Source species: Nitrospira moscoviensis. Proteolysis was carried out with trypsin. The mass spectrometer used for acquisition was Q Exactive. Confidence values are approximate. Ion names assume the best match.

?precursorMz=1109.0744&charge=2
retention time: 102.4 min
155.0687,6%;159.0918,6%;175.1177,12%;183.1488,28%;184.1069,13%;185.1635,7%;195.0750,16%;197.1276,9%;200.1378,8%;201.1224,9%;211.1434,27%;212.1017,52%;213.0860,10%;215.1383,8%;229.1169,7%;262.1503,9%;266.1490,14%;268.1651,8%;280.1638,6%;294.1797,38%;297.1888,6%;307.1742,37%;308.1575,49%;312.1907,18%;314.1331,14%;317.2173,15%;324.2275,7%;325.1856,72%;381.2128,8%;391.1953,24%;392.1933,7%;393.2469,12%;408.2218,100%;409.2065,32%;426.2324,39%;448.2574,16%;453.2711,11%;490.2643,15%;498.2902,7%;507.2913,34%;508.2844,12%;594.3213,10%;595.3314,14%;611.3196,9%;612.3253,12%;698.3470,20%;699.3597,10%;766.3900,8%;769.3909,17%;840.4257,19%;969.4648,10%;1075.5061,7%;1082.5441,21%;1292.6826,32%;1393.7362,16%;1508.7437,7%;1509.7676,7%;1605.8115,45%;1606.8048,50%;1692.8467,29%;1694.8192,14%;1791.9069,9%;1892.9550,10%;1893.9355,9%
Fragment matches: y(3) +GLK at 317.2173; y(4) +M at 448.2574; y(5) +Y at 611.3196; y(6) +S at 698.3470; y(7) +A at 769.3909; y(8) +A at 840.4257; y(9) +E at 969.4648; y(10) +L at 1082.5441; y(12) +PI at 1292.6826; y(13) +T at 1393.7362; y(14) +D at 1508.7437; y(15) +P at 1605.8115; y(16) +S at 1692.8467; y(17) +V at 1791.9069; y(18) +T at 1892.9550; b(2) +NP at 212.1017; b(3) +L at 325.1856; b(4) +T at 426.2324; b(6) +VS at 612.3253; b(16) at 1606.8048; b(2)-NH3 at 195.0750; b(3)-H2O at 307.1742; b(3)-NH3 at 308.1575; b(4)-H2O at 408.2218; b(4)-NH3 at 409.2065; b(5)-H2O at 507.2913; b(6)-H2O at 594.3213; a(2) at 184.1069; a(3) at 297.1888; internal PL-CO at 183.1488; internal LT-H2O at 197.1276; internal TV at 201.1224; internal PL at 211.1434; internal PD at 213.0860; internal LT at 215.1383; internal PLT-H2O at 294.1797; internal PLT at 312.1907; internal PDT at 314.1331; internal PIL at 324.2275; internal PILE at 453.2711; internal PLTVS at 498.2902
Assignment: NPLTVSPDTPILEAASYMGLK
Probability correct: 0.99
Monoisotopic mass: 2216.1399 Da
Mass error: -2.5 ppm
Explained intensity: 81%
Bonds covered: 16 of 20
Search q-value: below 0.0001
Neutral mass: 2216.134 Da
Residues whose order the peaks leave open: N1-P2, P10-I11, G19-K21